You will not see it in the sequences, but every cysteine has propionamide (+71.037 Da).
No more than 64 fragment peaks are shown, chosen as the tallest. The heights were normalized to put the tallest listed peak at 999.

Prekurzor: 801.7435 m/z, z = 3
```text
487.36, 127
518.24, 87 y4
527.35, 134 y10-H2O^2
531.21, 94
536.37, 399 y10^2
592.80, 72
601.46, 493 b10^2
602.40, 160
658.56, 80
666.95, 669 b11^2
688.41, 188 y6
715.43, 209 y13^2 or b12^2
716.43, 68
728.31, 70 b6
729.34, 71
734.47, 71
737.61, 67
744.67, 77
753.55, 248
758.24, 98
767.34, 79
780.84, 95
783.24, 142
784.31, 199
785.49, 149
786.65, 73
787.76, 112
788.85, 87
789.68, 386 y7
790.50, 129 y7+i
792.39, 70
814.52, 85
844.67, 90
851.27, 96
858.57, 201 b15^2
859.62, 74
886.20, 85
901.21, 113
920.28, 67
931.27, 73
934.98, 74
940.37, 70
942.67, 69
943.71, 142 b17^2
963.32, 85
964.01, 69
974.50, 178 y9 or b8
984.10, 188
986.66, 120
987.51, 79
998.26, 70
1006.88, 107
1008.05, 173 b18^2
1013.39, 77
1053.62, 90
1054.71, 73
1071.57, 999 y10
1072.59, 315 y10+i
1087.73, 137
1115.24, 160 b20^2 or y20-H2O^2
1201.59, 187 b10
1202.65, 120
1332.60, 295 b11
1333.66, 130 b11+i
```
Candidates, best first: {"RPDIVFMDINMPGQTGLETLR": "99%"}
Mods: none
Elemental formula: C104H171N29O32S2
Calculated monoisotopic mass: 2402.2086 Da
Precursor error: +0.0 ppm
Measured neutral mass: 2402.209 Da

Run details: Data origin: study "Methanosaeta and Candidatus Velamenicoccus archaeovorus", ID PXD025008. Recorded for this sample: run type: fraction series; organism: Methanosaeta and Candidatus Velamenicoccus archaeovorus (enrichment culture); material: cells; medium: methanogenic medium with limonene as carbon source; fraction: gel slice 10. Enzyme used for proteolysis: trypsin. The measurements used LTQ Orbitrap Velos as the mass spectrometer and CID for fragmentation. Fragment masses are of low resolution, good to about 0.5 m/z.